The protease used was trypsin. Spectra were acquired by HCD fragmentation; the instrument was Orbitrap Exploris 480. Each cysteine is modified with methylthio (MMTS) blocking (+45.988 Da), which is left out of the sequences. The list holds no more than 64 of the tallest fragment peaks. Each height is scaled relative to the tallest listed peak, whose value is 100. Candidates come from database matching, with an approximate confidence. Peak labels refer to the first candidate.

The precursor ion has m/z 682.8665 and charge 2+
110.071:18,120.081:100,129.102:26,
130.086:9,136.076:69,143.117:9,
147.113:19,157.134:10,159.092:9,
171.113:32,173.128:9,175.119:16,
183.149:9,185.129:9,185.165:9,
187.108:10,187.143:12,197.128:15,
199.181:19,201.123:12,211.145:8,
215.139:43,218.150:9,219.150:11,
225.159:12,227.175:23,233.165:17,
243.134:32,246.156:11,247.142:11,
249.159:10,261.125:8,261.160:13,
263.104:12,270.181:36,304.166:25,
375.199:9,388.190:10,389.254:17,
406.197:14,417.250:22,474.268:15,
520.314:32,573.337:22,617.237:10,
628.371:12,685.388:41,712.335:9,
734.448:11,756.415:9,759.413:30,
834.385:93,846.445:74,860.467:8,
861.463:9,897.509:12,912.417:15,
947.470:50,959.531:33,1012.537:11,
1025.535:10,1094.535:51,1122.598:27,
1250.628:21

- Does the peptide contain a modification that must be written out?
  No.

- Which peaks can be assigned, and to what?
  y7: 846.445
imm(Y): 136.076
a2: 215.139
y8: 959.531
b2: 243.134
y6: 759.413
y9: 1122.598
y5: 573.337
y1: 175.119
y4: 474.268
b3: 406.197
y2: 246.156
b3-H2O: 388.190
y3: 375.199
imm(W): 159.092

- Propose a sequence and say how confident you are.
  ELYLSWVVEAR
Confidence in the match: 0.99

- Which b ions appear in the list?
  b2 and b3.